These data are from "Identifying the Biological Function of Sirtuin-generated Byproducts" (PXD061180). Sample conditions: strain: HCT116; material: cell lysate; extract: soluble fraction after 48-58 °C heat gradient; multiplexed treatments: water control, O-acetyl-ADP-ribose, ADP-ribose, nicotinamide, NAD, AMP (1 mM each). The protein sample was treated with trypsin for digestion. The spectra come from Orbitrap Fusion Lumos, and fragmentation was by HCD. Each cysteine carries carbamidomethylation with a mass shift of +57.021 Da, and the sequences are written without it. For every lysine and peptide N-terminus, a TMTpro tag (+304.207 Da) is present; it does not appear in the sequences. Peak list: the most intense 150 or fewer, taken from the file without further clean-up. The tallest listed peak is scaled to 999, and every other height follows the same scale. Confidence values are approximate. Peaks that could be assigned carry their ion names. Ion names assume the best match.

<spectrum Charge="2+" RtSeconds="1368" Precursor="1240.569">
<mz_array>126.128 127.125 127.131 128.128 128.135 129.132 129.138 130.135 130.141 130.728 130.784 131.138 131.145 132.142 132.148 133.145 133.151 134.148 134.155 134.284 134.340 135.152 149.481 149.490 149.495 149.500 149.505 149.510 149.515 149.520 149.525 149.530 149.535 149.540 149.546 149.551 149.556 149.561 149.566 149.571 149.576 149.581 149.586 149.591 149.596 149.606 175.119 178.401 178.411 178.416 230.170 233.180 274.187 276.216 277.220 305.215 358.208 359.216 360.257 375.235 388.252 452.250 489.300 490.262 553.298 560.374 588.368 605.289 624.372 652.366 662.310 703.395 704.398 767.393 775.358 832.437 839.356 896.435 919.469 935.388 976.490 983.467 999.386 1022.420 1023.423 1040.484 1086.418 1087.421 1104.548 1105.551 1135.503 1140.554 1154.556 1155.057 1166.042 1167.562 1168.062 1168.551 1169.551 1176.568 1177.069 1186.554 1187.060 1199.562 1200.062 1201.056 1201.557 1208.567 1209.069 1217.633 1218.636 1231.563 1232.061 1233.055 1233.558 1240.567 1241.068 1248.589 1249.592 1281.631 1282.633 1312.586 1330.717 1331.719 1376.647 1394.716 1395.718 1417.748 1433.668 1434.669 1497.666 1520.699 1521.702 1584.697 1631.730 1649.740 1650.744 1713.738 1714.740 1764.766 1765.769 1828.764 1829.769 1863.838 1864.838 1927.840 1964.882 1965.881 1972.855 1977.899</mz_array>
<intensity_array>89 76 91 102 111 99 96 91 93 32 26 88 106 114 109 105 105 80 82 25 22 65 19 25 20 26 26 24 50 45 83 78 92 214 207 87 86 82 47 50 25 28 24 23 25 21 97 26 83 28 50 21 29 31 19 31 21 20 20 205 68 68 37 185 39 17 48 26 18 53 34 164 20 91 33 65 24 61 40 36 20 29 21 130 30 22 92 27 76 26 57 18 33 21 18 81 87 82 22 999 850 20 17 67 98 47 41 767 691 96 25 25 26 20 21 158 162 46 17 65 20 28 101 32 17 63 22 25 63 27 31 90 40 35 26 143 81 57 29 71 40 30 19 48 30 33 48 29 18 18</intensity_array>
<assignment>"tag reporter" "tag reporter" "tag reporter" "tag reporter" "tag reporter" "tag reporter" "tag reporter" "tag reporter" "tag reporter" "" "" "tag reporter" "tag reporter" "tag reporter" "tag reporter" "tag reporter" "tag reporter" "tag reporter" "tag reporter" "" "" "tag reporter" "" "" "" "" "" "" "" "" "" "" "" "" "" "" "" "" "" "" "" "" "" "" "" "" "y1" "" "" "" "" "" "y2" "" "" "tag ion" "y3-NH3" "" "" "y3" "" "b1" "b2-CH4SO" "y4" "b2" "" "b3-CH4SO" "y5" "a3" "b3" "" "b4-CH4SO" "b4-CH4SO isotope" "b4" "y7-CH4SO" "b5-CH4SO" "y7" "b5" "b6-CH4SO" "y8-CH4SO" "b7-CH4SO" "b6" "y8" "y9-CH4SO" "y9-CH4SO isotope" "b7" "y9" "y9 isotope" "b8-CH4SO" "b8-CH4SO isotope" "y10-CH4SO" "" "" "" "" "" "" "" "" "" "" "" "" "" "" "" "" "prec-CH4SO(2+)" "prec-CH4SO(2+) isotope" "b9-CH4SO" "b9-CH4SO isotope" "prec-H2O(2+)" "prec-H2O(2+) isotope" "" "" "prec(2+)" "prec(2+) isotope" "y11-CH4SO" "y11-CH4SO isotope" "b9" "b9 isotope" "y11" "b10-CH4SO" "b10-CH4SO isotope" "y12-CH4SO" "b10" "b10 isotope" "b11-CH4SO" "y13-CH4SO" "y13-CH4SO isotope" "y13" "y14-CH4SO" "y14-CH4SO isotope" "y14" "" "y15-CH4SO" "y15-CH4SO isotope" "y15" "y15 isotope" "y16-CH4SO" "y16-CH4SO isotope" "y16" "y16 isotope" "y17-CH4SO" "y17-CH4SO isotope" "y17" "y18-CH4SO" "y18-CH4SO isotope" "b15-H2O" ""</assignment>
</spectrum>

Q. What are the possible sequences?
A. M(ox)TVDESGQLISCSM(ox)DDTVR
Certainty: 99%

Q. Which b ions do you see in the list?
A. b1, b2, b3, b4, b5, b6, b7, b9 and b10.

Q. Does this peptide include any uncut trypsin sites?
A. Zero.